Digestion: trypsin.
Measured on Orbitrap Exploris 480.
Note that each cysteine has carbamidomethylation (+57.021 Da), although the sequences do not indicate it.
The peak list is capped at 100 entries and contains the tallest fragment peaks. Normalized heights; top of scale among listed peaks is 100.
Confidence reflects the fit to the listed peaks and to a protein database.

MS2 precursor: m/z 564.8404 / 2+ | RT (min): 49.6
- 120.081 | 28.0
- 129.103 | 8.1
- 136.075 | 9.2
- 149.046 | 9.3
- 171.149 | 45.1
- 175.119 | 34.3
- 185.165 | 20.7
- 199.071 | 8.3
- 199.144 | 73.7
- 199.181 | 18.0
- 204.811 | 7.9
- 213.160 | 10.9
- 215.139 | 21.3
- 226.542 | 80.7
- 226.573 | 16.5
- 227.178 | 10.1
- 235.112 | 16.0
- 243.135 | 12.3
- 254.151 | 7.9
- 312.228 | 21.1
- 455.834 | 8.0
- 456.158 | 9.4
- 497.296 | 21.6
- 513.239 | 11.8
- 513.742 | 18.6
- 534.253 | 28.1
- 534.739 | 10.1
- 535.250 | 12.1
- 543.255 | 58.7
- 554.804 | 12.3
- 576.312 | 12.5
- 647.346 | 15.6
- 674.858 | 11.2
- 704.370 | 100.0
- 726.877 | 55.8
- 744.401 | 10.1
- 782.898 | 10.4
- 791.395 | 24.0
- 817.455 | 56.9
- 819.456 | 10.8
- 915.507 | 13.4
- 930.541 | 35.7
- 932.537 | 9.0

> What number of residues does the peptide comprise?
12 residues in total.

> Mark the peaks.
175.119 = y1 | 576.312 = y6 | 647.346 = y7 | 704.370 = y8 | 817.455 = y9 | 930.541 = y10 | 199.144 = b2 | 312.228 = b3 | 171.149 = a2

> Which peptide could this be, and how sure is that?
VVILGASSGIGR
Certainty: 99%
Alternative assignments: none found

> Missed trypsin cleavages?
None present.

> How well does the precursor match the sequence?
Theoretical m/z = 564.8404, thus error = 0.0 ppm.

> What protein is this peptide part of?
NAD(P)-binding protein (DAEQUDRAFT_762437, A0A165T8K6, Daedalea quercina), residues 48 to 59; it is shared, with other genes numbering 1.

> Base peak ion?
The annotation at m/z 704.370 is y8, which stands for the last 8 residues (GASSGIGR), charge 1+.